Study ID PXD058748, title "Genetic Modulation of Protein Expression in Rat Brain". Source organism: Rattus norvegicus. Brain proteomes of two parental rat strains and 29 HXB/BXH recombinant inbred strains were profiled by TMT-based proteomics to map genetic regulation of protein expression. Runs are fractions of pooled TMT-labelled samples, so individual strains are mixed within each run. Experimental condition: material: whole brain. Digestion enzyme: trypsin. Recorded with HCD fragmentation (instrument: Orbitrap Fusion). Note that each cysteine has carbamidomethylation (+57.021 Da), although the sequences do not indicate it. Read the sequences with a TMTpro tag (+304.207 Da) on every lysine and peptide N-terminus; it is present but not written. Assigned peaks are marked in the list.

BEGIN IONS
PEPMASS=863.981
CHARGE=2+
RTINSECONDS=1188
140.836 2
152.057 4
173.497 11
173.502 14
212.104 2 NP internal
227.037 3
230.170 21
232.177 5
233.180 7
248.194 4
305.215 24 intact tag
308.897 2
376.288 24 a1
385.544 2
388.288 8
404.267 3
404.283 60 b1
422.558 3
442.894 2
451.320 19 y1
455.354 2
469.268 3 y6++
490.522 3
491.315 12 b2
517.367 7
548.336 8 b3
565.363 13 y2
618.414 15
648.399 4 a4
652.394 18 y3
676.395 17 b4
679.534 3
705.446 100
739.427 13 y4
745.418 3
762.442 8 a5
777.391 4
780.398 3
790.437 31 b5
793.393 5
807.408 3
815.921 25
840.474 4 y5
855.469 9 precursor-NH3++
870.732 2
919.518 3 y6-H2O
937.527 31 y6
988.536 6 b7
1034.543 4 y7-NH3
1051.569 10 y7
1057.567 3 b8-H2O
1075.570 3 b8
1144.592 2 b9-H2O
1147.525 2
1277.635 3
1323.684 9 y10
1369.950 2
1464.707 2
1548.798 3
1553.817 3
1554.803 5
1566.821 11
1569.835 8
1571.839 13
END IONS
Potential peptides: {"VSGQNPTSSNK": 0.99}
Calculated monoisotopic mass: 1725.9507 Da | Intensity explained: 52% | Backbone bonds with an ion: 10 of 10 | Protein's organism: Rattus norvegicus | Precursor neutral mass: 1725.947 Da